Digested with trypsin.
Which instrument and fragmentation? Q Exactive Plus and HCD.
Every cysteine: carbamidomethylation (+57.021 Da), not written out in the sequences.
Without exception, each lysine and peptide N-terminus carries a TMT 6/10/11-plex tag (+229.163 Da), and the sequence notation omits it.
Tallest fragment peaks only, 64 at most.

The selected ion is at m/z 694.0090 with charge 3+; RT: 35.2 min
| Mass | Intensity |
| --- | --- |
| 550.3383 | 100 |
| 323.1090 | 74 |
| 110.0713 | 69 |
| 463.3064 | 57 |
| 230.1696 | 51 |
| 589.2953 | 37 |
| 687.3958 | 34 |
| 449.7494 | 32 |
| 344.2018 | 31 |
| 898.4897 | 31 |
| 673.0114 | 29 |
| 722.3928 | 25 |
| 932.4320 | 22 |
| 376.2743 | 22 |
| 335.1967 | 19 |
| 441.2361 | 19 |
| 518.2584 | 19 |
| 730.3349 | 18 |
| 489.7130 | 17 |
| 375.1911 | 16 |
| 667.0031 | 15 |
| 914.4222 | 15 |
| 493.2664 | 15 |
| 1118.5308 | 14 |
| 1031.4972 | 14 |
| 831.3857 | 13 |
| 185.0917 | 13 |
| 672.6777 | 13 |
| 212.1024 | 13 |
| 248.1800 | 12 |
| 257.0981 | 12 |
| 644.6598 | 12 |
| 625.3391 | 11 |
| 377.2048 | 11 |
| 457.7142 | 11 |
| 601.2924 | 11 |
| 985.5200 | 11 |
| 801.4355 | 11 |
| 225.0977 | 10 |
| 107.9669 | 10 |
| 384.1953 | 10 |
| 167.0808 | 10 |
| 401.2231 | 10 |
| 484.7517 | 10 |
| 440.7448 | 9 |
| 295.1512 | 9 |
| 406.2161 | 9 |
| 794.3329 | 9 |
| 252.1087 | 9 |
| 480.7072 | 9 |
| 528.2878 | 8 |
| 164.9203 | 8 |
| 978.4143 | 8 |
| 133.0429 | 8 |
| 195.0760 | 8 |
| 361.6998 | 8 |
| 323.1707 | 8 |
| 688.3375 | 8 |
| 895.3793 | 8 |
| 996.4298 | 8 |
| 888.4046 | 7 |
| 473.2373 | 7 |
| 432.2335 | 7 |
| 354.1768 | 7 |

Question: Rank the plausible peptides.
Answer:
#1 M[Oxidation]CQETTVSPNHSSK - very strong

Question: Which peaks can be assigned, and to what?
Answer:
376.2743  y_1
463.3064  y_2
550.3383  y_3
687.3958  y_4
344.2018  y_4++
801.4355  y_5
401.2231  y_5++
898.4897  y_6
449.7494  y_6++
985.5200  y_7
493.2664  y_7++
377.2048  b_1
794.3329  b_4
895.3793  b_5
996.4298  b_6
335.1967  y_4-H2O++
440.7448  y_6-H2O++
441.2361  y_6-NH3++
484.7517  y_7-NH3++
473.2373  b_2-CH4SO
601.2924  b_3-CH4SO
730.3349  b_4-CH4SO
831.3857  b_5-CH4SO
932.4320  b_6-CH4SO
978.4143  b_6-H2O
1031.4972  b_7-CH4SO
1118.5308  b_8-CH4SO
672.6777  prec-CH4SO+++
688.3375  prec-NH3+++
167.0808  internal SP-H2O
185.0917  internal SP
212.1024  internal PN
225.0977  internal HS
252.1087  internal NH
110.0713  imm. H
133.0429  imm. C(cam)
230.1696  intact tag
673.0114  prec-CH4SO+++ M+1